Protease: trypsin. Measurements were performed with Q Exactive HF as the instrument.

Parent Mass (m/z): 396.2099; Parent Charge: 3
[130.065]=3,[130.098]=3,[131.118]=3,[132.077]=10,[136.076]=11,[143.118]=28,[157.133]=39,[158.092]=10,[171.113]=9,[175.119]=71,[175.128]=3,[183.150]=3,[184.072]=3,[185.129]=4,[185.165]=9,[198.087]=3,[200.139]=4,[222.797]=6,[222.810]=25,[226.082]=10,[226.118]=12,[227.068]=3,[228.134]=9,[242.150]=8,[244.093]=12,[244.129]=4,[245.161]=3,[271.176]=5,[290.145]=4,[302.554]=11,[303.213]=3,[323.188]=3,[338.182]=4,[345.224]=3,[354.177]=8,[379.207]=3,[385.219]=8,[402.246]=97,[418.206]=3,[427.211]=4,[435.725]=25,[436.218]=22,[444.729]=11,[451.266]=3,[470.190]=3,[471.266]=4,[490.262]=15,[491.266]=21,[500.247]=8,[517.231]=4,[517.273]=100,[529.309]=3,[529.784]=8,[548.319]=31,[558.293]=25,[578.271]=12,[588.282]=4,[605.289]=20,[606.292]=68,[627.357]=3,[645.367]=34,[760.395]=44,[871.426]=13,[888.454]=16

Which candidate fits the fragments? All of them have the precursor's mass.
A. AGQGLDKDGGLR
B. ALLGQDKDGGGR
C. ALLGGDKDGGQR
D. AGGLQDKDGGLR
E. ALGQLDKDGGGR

Candidate D. Series b and y, matched ions: 9 for A, 3 for B, 3 for C, 11 for D and 4 for E.

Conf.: almost certain, 99%
Fragment matches: 143.118 [int. GL-CO], 158.092 [a_3], 171.113 [int. GL], 175.119 [y_1], 228.134 [int. GGL], 242.150 [int. LQ], 244.093 [int. QD], 244.129 [int. DK], 271.176 [y_2-NH3], 323.188 [y_6++], 345.224 [y_3], 385.219 [y_4-NH3], 402.246 [y_4], 435.725 [y_8-H2O++], 436.218 [y_8-NH3++], 444.729 [y_8++], 500.247 [y_5-NH3], 517.273 [y_5], 529.784 [y_10++], 558.293 [y_11++], 627.357 [y_6-H2O], 645.367 [y_6], 760.395 [y_7], 871.426 [y_8-NH3], 888.454 [y_8]